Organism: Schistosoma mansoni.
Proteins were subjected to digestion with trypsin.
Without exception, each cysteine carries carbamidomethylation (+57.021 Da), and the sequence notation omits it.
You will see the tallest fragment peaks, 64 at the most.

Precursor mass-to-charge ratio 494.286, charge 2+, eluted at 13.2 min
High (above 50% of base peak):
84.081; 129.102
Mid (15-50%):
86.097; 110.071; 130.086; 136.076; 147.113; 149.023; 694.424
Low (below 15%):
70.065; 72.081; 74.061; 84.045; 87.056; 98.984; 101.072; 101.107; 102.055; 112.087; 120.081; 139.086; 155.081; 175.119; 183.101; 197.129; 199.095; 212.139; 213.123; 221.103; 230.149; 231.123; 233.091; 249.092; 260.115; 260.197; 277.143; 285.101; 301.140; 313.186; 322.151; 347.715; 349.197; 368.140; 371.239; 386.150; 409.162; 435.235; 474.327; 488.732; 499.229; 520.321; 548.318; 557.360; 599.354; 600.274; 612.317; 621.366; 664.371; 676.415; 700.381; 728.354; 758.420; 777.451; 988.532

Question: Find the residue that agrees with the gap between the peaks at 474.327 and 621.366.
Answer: The residue matching the gap of 147.039 is methionine (M) with oxidation, residue mass 147.035.

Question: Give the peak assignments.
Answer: a1 = 74.061, imm. K-17 = 84.081, imm. L/I = 86.097, imm. K = 101.107, imm. H = 110.071, y1-18 = 129.102, y1-17 = 130.086, y1 = 147.113, b2-18 = 212.139, b2-17 = 213.123, b2 = 230.149, y2 = 260.197, b3-18 = 349.197, internal HM[+15.9949]T-18 = 368.140, internal HM[+15.9949]T = 386.150, y4 = 474.327, internal HM[+15.9949]TL = 499.229, y5-64 = 557.360, y5 = 621.366, y6-64 = 694.424, y6 = 758.420

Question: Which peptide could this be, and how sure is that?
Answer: TKHM[+15.9949]TLLK, 0.99

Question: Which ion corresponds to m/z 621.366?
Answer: m/z 621.366 is assigned as y5, that is, the last 5 residues (MTLLK), charge 1+.